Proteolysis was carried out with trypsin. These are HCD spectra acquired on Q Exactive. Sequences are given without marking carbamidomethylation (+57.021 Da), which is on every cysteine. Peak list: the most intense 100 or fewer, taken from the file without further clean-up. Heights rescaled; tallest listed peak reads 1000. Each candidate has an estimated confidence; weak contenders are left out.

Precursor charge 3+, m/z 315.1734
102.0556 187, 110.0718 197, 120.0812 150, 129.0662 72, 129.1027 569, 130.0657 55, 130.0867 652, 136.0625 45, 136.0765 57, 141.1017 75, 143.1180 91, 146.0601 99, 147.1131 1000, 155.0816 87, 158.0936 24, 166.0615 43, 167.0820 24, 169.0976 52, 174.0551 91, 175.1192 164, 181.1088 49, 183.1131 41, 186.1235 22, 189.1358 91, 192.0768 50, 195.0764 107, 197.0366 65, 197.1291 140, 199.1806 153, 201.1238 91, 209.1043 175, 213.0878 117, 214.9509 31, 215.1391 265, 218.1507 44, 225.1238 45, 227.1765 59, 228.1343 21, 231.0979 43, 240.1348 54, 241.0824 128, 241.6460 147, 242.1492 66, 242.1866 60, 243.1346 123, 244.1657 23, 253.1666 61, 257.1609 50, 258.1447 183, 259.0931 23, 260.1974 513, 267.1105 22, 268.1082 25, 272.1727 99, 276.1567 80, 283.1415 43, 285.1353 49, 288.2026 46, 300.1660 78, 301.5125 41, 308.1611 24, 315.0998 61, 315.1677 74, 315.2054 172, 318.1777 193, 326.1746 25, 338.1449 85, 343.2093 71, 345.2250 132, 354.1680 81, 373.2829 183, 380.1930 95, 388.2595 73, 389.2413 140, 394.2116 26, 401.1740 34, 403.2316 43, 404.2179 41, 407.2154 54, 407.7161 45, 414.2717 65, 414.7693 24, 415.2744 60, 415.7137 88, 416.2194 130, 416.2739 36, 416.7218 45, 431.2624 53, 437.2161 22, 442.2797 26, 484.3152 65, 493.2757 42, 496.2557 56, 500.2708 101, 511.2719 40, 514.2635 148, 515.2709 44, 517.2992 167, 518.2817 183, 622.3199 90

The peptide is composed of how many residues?
Number of residues: 8.

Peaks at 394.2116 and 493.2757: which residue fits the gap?
A residue mass of 99.0684, that of valine (V), matches the observed gap of 99.0641.

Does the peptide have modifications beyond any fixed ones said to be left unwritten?
Yes, the peptide is modified: oxidation to kynurenine on W7.

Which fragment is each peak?
102.0556: imm E
110.0718: imm H
129.1027: y1-H2O
130.0867: y1-NH3
147.1131: y1
169.0976: y2^2
338.1449: AHE internal
380.1930: y6^2
394.2116: y3
415.7137: y7^2
437.2161: AHEV internal
493.2757: y4
622.3199: y5

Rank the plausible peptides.
LAHEVGW[+3.9949]K
Chance of being right: 0.90

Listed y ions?
y1, y2, y3, y4, y5, y6 and y7.

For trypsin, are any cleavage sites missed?
No missed sites.